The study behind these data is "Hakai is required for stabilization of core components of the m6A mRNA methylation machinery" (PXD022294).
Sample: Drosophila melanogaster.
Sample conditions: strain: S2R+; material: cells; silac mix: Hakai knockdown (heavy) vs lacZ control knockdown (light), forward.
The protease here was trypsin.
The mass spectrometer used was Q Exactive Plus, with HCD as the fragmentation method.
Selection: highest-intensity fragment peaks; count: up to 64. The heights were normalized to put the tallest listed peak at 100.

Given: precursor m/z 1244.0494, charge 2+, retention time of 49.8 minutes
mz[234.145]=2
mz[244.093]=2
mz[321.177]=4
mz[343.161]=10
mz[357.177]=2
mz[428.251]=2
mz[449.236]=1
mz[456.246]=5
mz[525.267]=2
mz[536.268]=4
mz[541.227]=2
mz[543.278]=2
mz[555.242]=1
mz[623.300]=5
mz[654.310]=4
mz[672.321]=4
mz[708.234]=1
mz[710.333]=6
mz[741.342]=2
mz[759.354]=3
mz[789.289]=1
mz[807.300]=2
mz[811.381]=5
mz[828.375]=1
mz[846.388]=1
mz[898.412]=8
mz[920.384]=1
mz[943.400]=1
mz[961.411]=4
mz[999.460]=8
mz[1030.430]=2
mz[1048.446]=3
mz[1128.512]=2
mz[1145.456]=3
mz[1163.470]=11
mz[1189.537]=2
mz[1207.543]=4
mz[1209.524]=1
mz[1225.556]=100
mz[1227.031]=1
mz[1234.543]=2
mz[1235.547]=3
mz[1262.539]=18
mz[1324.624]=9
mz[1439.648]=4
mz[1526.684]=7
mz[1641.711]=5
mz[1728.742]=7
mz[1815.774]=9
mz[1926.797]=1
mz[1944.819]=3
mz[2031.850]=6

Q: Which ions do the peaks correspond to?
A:
- 1225.556: y12
- 1262.539: b12
- 1163.470: b11
- 343.161: b3
- 1815.774: y18
- 1324.624: y13
- 898.412: y9
- 999.460: y10
- 1728.742: y17
- 1526.684: y15
- 2031.850: y20
- 710.333: y7
- 811.381: y8
- 456.246: b4
- 1641.711: y16
- 623.300: y6
- 672.321: b6
- 321.177: y3
- 1439.648: y14
- 654.310: b6-H2O
- 536.268: y5
- 961.411: b9
- 1207.543: y12-H2O
- 1145.456: b11-H2O
- 1048.446: b10
- 1944.819: y19
- 759.354: b7
- 1235.547: a12 iso1
- 525.267: b5-H2O
- 1128.512: y11
- 1234.543: a12
- 543.278: b5
- 357.177: internal DQL
- 741.342: b7-H2O
- 234.145: y2
- 1030.430: b10-H2O
- 244.093: internal DQ
- 428.251: a4
- 449.236: y4
- 943.400: b9-H2O
- 828.375: b8-H2O
- 846.388: b8
- 1926.797: y19-H2O

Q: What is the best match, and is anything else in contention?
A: VDQLSESSDSDVPETSTSSSQSSK
Posterior probability: 0.99
Lower-ranked matches: nothing close